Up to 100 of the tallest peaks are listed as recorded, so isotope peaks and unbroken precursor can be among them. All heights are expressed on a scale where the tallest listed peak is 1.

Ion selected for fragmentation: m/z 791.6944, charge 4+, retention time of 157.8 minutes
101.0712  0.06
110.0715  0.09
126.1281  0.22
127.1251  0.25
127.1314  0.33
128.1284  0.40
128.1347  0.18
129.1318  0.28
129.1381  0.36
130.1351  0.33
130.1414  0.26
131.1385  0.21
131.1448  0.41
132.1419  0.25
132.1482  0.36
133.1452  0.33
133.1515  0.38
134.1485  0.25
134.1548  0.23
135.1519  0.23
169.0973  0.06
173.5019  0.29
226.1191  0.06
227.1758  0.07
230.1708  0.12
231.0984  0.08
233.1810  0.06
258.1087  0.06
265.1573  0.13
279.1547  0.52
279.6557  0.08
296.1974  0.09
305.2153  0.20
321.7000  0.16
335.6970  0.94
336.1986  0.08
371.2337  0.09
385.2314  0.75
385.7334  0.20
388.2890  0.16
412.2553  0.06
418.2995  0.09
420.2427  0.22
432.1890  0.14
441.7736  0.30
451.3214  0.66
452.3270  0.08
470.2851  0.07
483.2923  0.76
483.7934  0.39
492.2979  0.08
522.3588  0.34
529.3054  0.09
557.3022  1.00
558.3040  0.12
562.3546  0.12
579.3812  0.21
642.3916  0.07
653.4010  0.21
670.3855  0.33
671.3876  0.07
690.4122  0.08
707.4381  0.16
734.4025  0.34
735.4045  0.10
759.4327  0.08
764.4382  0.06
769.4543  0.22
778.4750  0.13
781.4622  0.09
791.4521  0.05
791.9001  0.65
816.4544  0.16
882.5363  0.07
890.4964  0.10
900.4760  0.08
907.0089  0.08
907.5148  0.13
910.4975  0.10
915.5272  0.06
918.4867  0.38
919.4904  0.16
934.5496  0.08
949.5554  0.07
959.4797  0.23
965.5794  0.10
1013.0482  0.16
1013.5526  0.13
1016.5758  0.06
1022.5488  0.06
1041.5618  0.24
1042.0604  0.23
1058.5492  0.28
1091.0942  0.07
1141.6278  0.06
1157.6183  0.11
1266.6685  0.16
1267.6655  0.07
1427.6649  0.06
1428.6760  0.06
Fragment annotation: 451.3214 y1 +K(tmtpro) | 579.3812 y2 +Q | 707.4381 y3 +Q | 778.4750 y4 +A | 907.5148 y5 +E | 1022.5488 y6 +D | 1266.6685 y8 +PF | 907.0089 y10++ +K(tmtpro)N | 1013.0482 y12++ +PD | 1041.5618 y13++ +G | 1091.0942 y14++ +V | 1141.6278 y15++ +T | 420.2427 b1 +(tmtpro)-D | 557.3022 b2 +H | 279.1547 b2++ | 670.3855 b3 +I | 335.6970 b3++ | 769.4543 b4 +V | 385.2314 b4++ | 882.5363 b5 +L | 441.7736 b5++ | 492.2979 b6++ +T | 949.5554 b12++ | 562.3546 y2-NH3 | 690.4122 y3-NH3 | 890.4964 y5-NH3 | 965.5794 b6-H2O | 483.2923 b6-H2O++ | 529.3054 a2 | 642.3916 a3 | 759.4327 int. PDK(tmtpro)N | 101.0712 immonium Q | 110.0715 immonium H | 305.2153 cleaved tag | 126.1281 tag reporter | 127.1251 tag reporter | 127.1314 tag reporter | 128.1284 tag reporter | 128.1347 tag reporter | 129.1318 tag reporter | 129.1381 tag reporter | 130.1351 tag reporter | 130.1414 tag reporter | 131.1385 tag reporter | 131.1448 tag reporter | 132.1419 tag reporter | 132.1482 tag reporter | 133.1452 tag reporter | 133.1515 tag reporter | 134.1485 tag reporter | 134.1548 tag reporter | 135.1519 tag reporter | 279.6557 b2++ isotope | 336.1986 b3++ isotope | 385.7334 b4++ isotope | 452.3270 y1 isotope | 483.7934 b6-H2O++ isotope | 558.3040 b2 isotope | 671.3876 b3 isotope | 1013.5526 y12++ isotope | 1042.0604 y13++ isotope | 1267.6655 y8 isotope
Best candidate: (tmtpro)-DHIVLTVGPDK(tmtpro)NPFDEAQQK(tmtpro), probability 0.99
Mods: a TMTpro tag on the N-terminus, a TMTpro tag on K11 and a TMTpro tag on K20 | Monoisotopic mass: 3162.7495 Da | Intensity explained: 74% | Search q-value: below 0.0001 | Measured neutral mass: 3162.748 Da | Residues whose order the peaks leave open: P9-D10, K11-N12, P13-F14

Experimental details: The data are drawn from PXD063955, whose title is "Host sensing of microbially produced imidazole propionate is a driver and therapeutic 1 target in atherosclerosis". Material from Mus musculus was analysed. The digesting enzyme was trypsin. The fragmentation method was HCD, and the measurements were made on Orbitrap Fusion.